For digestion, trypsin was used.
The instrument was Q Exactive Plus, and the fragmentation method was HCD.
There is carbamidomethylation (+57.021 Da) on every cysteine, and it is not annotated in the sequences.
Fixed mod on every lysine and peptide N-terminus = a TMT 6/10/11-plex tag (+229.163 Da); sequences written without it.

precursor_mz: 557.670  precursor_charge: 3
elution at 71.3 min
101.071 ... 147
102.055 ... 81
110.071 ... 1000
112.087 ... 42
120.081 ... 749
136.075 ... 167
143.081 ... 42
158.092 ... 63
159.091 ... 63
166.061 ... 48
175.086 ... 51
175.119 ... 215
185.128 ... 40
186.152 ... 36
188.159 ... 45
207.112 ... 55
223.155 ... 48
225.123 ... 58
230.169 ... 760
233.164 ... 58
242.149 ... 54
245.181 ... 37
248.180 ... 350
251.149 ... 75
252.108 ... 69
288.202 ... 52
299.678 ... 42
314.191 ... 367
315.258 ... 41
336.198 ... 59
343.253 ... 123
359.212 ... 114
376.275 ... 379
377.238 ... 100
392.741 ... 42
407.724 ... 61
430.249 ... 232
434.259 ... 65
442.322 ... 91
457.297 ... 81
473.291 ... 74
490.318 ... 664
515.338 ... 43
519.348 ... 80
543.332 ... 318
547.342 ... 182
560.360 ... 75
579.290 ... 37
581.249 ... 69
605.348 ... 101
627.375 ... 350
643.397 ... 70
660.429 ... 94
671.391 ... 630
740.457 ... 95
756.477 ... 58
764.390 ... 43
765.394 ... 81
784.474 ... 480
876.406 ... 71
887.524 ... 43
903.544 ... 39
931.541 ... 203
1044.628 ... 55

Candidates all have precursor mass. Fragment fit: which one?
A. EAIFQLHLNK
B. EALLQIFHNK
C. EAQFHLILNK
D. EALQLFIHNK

EALQLFIHNK, choice D.

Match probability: 0.99
Fragment annotation: 376.28 (y1), 490.32 (y2), 627.38 (y3), 314.19 (y3^2+), 740.46 (y4), 887.52 (y5), 359.21 (b1), 430.25 (b2), 543.33 (b3), 671.39 (b4), 784.47 (b5), 931.54 (b6), 1044.63 (b7), 473.29 (y2-NH3), 515.34 (a3), 643.40 (a4), 756.48 (a5), 903.54 (a6), 185.13 (AL internal), 223.16 (IH-CO internal), 242.15 (LQ internal), 251.15 (IH internal), 252.11 (HN internal), 101.07 (Q immonium), 102.06 (E immonium), 110.07 (H immonium), 120.08 (F immonium), 230.17 (tag ion)